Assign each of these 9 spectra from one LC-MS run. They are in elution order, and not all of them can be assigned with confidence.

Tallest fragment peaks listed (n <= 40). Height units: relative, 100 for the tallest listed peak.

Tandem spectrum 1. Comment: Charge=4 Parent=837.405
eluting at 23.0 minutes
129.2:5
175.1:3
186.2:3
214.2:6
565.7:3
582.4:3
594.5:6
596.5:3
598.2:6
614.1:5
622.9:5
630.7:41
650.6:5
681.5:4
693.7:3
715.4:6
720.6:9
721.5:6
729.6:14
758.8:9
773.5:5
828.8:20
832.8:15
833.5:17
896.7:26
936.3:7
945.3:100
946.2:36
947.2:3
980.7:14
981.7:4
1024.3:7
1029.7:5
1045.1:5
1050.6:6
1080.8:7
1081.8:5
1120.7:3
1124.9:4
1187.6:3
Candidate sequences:
- VNPRDGKDESSNSAPPPWSHHGQALGGSYGLK isolated at M+1 [very likely]
Calculated monoisotopic mass: 3344.5923 Da
Bonds covered: 9 of 31
Peak annotations:
129.2:5 y1-H2O
175.1:3 ?
186.2:3 a2
214.2:6 b2
565.7:3 ?
582.4:3 b5
594.5:6 y12++
596.5:3 ?
598.2:6 y17+++
614.1:5 ?
622.9:5 ?
630.7:41 y18+++
650.6:5 b12++
681.5:4 y7
693.7:3 ?
715.4:6 ?
720.6:9 b20+++ or b14-H2O++
721.5:6 ?
729.6:14 b14++
758.8:9 ?
773.5:5 ?
828.8:20 ?
832.8:15 precursor-H2O++++
833.5:17 ?
896.7:26 y17++
936.3:7 ?
945.3:100 y18++
946.2:36 ?
947.2:3 ?
980.7:14 y19++
981.7:4 ?
1024.3:7 y20++
1029.7:5 ?
1045.1:5 y30+++
1050.6:6 y11
1080.8:7 ?
1081.8:5 ?
1120.7:3 ?
1124.9:4 ?
1187.6:3 y12

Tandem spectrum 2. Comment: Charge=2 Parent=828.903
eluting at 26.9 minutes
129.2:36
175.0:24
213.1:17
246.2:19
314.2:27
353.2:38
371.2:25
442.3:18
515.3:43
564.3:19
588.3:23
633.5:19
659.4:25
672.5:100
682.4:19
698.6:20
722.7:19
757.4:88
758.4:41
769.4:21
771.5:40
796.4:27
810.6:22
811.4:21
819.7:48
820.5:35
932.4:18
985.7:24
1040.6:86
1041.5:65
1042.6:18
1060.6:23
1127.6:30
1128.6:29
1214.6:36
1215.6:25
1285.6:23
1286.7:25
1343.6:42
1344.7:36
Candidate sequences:
- ELQASSPWPGHQYR isolated at M+1 [near certain]
Calculated monoisotopic mass: 1654.7852 Da
Bonds covered: 6 of 13
Peak annotations:
129.2:36 ?
175.0:24 y1
213.1:17 ?
246.2:19 ?
314.2:27 ?
353.2:38 b3-H2O
371.2:25 b3
442.3:18 b4
515.3:43 ?
564.3:19 y9++
588.3:23 a6
633.5:19 ?
659.4:25 ?
672.5:100 ?
682.4:19 ?
698.6:20 ?
722.7:19 ?
757.4:88 y6
758.4:41 y6 isotope
769.4:21 ?
771.5:40 ?
796.4:27 ?
810.6:22 ?
811.4:21 ?
819.7:48 precursor-H2O++
820.5:35 ?
932.4:18 ?
985.7:24 ?
1040.6:86 y8
1041.5:65 y8 isotope
1042.6:18 ?
1060.6:23 ?
1127.6:30 y9
1128.6:29 ?
1214.6:36 y10
1215.6:25 y10 isotope
1285.6:23 y11
1286.7:25 ?
1343.6:42 ?
1344.7:36 ?

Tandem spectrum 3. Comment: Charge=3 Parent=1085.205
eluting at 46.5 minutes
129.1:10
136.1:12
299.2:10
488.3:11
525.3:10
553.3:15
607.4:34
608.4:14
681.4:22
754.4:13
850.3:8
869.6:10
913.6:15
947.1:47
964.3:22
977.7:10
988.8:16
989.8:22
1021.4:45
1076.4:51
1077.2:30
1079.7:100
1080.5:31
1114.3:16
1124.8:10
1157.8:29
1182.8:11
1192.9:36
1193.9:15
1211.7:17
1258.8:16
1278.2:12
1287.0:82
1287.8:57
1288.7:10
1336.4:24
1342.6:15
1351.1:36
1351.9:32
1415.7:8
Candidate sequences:
- SAQEHQGMASGLEGTARPN[Deamidated]ILVSQTNELASR [long shot]
- SAQEHQGMASGLEGTARPNILVSQ[Deamidated]TNELASR [long shot]
- SAQEHQGMASGLEGTARPNILVSQTN[Deamidated]ELASR [long shot]
Peak annotations under the best match:
129.1:10 ?
136.1:12 ?
299.2:10 ?
488.3:11 ?
525.3:10 a5
553.3:15 b5
607.4:34 ?
608.4:14 ?
681.4:22 b6
754.4:13 ?
850.3:8 y15++
869.6:10 b8
913.6:15 ?
947.1:47 y27+++
964.3:22 y18++
977.7:10 ?
988.8:16 ?
989.8:22 y28+++
1021.4:45 ?
1076.4:51 ?
1077.2:30 ?
1079.7:100 ?
1080.5:31 ?
1114.3:16 y21++
1124.8:10 b22++
1157.8:29 y22++
1182.8:11 ?
1192.9:36 y23++
1193.9:15 ?
1211.7:17 ?
1258.8:16 y24++
1278.2:12 y25-H2O++
1287.0:82 y25++
1287.8:57 ?
1288.7:10 ?
1336.4:24 ?
1342.6:15 ?
1351.1:36 y26++
1351.9:32 ?
1415.7:8 ?

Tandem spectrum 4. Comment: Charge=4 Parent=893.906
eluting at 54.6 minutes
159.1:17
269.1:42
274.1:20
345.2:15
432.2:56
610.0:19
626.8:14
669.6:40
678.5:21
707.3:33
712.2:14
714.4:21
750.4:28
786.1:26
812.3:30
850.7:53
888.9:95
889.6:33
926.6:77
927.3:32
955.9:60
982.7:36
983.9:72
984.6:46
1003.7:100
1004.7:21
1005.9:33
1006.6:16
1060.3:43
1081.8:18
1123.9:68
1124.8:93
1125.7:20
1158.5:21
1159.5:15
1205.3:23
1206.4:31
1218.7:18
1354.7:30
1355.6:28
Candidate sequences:
- TRSSSTSSSTVTSSAGSEQQNQSSSGSESTDKGSSR isolated at M+3 [likely]
Peak annotations:
159.1:17 ?
269.1:42 ?
274.1:20 ?
345.2:15 b3
432.2:56 b4
610.0:19 ?
626.8:14 ?
669.6:40 ?
678.5:21 ?
707.3:33 b7
712.2:14 ?
714.4:21 b15++
750.4:28 y7
786.1:26 ?
812.3:30 ?
850.7:53 b18++
888.9:95 precursor-H2O++++
889.6:33 ?
926.6:77 ?
927.3:32 ?
955.9:60 ?
982.7:36 ?
983.9:72 ?
984.6:46 ?
1003.7:100 ?
1004.7:21 ?
1005.9:33 ?
1006.6:16 ?
1060.3:43 ?
1081.8:18 ?
1123.9:68 ?
1124.8:93 ?
1125.7:20 ?
1158.5:21 ?
1159.5:15 ?
1205.3:23 ?
1206.4:31 ?
1218.7:18 ?
1354.7:30 y14-NH3
1355.6:28 y14-NH3 isotope

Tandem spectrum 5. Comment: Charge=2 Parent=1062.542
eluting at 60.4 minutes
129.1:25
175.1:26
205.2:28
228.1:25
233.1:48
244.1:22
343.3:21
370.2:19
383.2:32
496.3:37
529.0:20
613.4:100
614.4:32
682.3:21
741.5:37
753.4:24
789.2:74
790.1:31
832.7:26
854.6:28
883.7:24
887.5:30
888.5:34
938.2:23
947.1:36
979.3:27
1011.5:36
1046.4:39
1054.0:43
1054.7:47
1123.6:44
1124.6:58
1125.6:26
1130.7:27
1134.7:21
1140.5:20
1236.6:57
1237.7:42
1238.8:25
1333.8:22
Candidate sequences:
- TMVQSPSGVILQ[Deamidated]EAADIHAR [very likely]
Calculated monoisotopic mass: 2123.0681 Da
Bonds covered: 9 of 19
Peak annotations:
129.1:25 ?
175.1:26 y1
205.2:28 a2
228.1:25 y2-H2O
233.1:48 b2
244.1:22 ?
343.3:21 ?
370.2:19 ?
383.2:32 y3
496.3:37 y4
529.0:20 ?
613.4:100 ?
614.4:32 ?
682.3:21 y6
741.5:37 ?
753.4:24 y7
789.2:74 ?
790.1:31 ?
832.7:26 ?
854.6:28 ?
883.7:24 ?
887.5:30 b9
888.5:34 ?
938.2:23 ?
947.1:36 ?
979.3:27 ?
1011.5:36 y9
1046.4:39 ?
1054.0:43 precursor-H2O++
1054.7:47 ?
1123.6:44 ?
1124.6:58 y10
1125.6:26 y10 isotope
1130.7:27 ?
1134.7:21 ?
1140.5:20 ?
1236.6:57 ?
1237.7:42 y11
1238.8:25 y11 isotope
1333.8:22 ?

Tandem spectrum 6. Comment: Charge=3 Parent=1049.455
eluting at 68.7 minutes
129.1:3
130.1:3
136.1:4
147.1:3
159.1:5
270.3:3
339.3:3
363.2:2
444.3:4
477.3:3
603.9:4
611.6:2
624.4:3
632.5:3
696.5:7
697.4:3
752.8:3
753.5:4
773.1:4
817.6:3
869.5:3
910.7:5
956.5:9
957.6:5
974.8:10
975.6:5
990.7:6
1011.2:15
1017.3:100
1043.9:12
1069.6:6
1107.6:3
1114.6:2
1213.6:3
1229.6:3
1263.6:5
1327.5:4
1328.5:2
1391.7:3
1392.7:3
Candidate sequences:
- RLSENNCS[Phospho]LDDWEIGAGHLSSSAFNSEK [likely]
- RLS[Phospho]ENNCSLDDWEIGAGHLSSSAFNSEK [long shot]
Peak annotations under the best match:
129.1:3 ?
130.1:3 ?
136.1:4 ?
147.1:3 y1
159.1:5 immonium W
270.3:3 b2
339.3:3 b3-H2O
363.2:2 y3
444.3:4 ?
477.3:3 y4
603.9:4 y11++
611.6:2 ?
624.4:3 y5
632.5:3 y12++
696.5:7 ?
697.4:3 ?
752.8:3 y15++
753.5:4 ?
773.1:4 b13-H3PO4++
817.6:3 ?
869.5:3 ?
910.7:5 y17++
956.5:9 y9
957.6:5 y9 isotope
974.8:10 ?
975.6:5 ?
990.7:6 b18-H3PO4++
1011.2:15 ?
1017.3:100 ?
1043.9:12 precursor-H2O+++
1069.6:6 y10
1107.6:3 ?
1114.6:2 b10-H3PO4
1213.6:3 ?
1229.6:3 b11-H3PO4
1263.6:5 y12
1327.5:4 b11
1328.5:2 b11 isotope
1391.7:3 y14
1392.7:3 ?

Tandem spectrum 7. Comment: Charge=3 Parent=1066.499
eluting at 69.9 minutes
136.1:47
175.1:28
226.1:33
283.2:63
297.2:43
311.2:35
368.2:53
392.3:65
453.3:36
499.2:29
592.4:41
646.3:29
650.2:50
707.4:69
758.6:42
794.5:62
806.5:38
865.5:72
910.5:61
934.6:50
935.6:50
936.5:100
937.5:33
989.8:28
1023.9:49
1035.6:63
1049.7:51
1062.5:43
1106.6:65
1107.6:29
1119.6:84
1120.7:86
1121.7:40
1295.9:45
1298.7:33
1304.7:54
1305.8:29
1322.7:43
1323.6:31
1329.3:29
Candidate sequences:
- FCQEFQHYPAM[Oxidation]GGVAPQALAVAASGPGSSFR [long shot]
Peak annotations:
136.1:47 immonium Y
175.1:28 y1
226.1:33 ?
283.2:63 ?
297.2:43 ?
311.2:35 ?
368.2:53 ?
392.3:65 y3-NH3 or b6++
453.3:36 ?
499.2:29 ?
592.4:41 ?
646.3:29 y14++
650.2:50 ?
707.4:69 y7
758.6:42 y16++
794.5:62 y8
806.5:38 b14++
865.5:72 y9
910.5:61 ?
934.6:50 ?
935.6:50 ?
936.5:100 y10
937.5:33 y10 isotope
989.8:28 b18++
1023.9:49 ?
1035.6:63 y11
1049.7:51 ?
1062.5:43 ?
1106.6:65 y12
1107.6:29 y12 isotope
1119.6:84 ?
1120.7:86 ?
1121.7:40 ?
1295.9:45 ?
1298.7:33 ?
1304.7:54 ?
1305.8:29 ?
1322.7:43 ?
1323.6:31 ?
1329.3:29 ?

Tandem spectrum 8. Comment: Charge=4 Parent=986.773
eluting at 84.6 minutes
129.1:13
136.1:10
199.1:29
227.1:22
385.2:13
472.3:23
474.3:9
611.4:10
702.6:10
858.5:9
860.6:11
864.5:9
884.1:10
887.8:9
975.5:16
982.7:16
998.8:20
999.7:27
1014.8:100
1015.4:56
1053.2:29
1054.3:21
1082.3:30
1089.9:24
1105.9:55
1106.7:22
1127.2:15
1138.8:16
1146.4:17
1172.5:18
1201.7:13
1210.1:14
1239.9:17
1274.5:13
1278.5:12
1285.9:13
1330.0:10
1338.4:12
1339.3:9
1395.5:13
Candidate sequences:
- LLSDTVASDPGVLQQQLATTKQLQEELAEHQVPVEK isolated at M+1 [very likely]
Calculated monoisotopic mass: 3942.0586 Da
Bonds covered: 14 of 35
Peak annotations:
129.1:13 y1-H2O
136.1:10 ?
199.1:29 a2
227.1:22 b2
385.2:13 ?
472.3:23 y4
474.3:9 ?
611.4:10 b6-H2O
702.6:10 ?
858.5:9 ?
860.6:11 ?
864.5:9 ?
884.1:10 ?
887.8:9 ?
975.5:16 ?
982.7:16 ?
998.8:20 ?
999.7:27 b10
1014.8:100 y27+++
1015.4:56 ?
1053.2:29 y28+++
1054.3:21 ?
1082.3:30 b30+++ or y29+++
1089.9:24 y19++
1105.9:55 y30+++
1106.7:22 ?
1127.2:15 ?
1138.8:16 y31+++
1146.4:17 y20++
1172.5:18 y32+++
1201.7:13 ?
1210.1:14 y21++
1239.9:17 y34+++
1274.5:13 y22++
1278.5:12 y11
1285.9:13 ?
1330.0:10 ?
1338.4:12 y23++
1339.3:9 ?
1395.5:13 ?

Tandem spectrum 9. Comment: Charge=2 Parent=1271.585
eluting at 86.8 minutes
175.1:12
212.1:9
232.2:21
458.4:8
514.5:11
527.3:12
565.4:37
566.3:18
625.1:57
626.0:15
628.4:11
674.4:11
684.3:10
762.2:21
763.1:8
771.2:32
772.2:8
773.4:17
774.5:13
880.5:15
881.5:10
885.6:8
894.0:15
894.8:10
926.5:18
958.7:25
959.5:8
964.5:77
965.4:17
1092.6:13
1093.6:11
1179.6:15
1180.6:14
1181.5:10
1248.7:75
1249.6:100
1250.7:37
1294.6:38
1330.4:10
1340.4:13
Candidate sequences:
- GGPPFAFVEFEDPRDAEDAVYGR isolated at M+1 [long shot]
Peak annotations:
175.1:12 y1
212.1:9 b3
232.2:21 y2
458.4:8 ?
514.5:11 ?
527.3:12 b6
565.4:37 y5
566.3:18 y5 isotope
625.1:57 y11++
626.0:15 ?
628.4:11 ?
674.4:11 b7
684.3:10 ?
762.2:21 ?
763.1:8 ?
771.2:32 ?
772.2:8 ?
773.4:17 b8
774.5:13 ?
880.5:15 y8
881.5:10 y8 isotope
885.6:8 ?
894.0:15 ?
894.8:10 ?
926.5:18 ?
958.7:25 ?
959.5:8 ?
964.5:77 ?
965.4:17 ?
1092.6:13 ?
1093.6:11 ?
1179.6:15 ?
1180.6:14 ?
1181.5:10 ?
1248.7:75 y11
1249.6:100 ?
1250.7:37 ?
1294.6:38 ?
1330.4:10 ?
1340.4:13 ?

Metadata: The biological source of the sample is Mus musculus. The enzyme used for digestion was trypsin. Note that the data were acquired on Orbitrap Fusion with HCD fragmentation. The fragment scans are low resolution (about ±0.5 m/z).